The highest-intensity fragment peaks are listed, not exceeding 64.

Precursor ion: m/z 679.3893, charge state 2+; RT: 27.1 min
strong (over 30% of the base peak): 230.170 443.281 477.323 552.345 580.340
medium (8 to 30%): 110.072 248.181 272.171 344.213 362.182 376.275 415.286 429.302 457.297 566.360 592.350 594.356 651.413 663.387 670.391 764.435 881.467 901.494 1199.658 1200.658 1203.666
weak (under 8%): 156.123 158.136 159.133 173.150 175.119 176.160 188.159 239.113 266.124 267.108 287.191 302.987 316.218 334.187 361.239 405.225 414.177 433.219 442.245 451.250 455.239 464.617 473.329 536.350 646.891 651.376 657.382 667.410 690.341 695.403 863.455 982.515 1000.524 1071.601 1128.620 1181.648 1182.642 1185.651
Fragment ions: y1 +K(tmt) at 376.275; y2 +T at 477.323; y3 +D at 592.350; y4 +A at 663.387; y5 +T at 764.435; y6 +H at 901.494; y6(2+) at 451.250; y8 +GL at 1071.601; b1 +(tmt)-G at 287.191; b2 +G at 344.213; b3 +L at 457.297; b4 +H at 594.356; b5 +T at 695.403; b7 +AD at 881.467; b8 +T at 982.515; y6-H2O(2+) at 442.245; b7-H2O at 863.455; a2 at 316.218; a3 at 429.302; a4 at 566.360; a5 at 667.410; parent-H2O(2+) at 670.391; immonium H at 110.072; tag ion at 230.170
Ranked matches:
1) (tmt)-GGLHTADTK(tmt), probability 0.99
Calculated mass: 1356.7767 Da; Error: -9.3 ppm; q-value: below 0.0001; Observed mass: 1356.764 Da

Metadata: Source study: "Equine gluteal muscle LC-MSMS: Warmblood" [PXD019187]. The sample was obtained from Equus caballus. Sample details: strain: Warmblood; material: gluteus medius muscle; mixed groups: myofibrillar myopathy and control horses in one TMT10 set; extract: RIPA buffer protein extract, tryptic peptides. enzyme=trypsin. Recorded on Q Exactive HF.